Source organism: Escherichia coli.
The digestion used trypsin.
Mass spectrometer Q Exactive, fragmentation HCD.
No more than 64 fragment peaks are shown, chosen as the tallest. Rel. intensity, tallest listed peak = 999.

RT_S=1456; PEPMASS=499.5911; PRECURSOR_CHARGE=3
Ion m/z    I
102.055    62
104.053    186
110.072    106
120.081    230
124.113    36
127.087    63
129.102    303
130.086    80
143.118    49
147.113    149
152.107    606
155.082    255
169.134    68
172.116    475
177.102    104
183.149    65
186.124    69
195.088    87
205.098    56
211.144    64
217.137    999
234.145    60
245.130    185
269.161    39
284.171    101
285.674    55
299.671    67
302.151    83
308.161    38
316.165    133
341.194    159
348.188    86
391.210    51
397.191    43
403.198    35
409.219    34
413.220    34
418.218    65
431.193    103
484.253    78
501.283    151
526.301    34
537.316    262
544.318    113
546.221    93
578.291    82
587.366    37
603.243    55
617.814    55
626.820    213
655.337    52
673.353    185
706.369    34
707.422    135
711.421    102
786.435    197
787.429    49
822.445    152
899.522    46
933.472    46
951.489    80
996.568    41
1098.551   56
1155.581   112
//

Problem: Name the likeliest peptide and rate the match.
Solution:
1. MIPGFEDGIK(cr)GHK	0.99

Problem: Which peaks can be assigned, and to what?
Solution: 102.055 (immonium E) | 104.053 (immonium M) | 110.072 (immonium H) | 120.081 (immonium F) | 127.087 (internal-PG-CO) | 129.102 (y1-H2O) | 130.086 (y1-NH3) | 147.113 (y1) | 155.082 (internal-PG) | 177.102 (internal-GF-CO) | 183.149 (internal-IP-CO) | 195.088 (internal-GH) | 205.098 (internal-GF) | 211.144 (internal-IP) | 217.137 (a2) | 245.130 (b2) | 269.161 (y4++) | 284.171 (y2) | 302.151 (internal-PGF) | 341.194 (y3) | 391.210 (internal-K(cr)GH) | 418.218 (y11+++) | 431.193 (internal-PGFE) | 537.316 (y4) | 546.221 (internal-PGFED) | 578.291 (y10++) | 603.243 (internal-PGFEDG) | 617.814 (y11-H2O++) | 626.820 (y11++) | 707.422 (y6) | 822.445 (y7) | 933.472 (y8-H2O) | 951.489 (y8) | 1098.551 (y9) | 1155.581 (y10)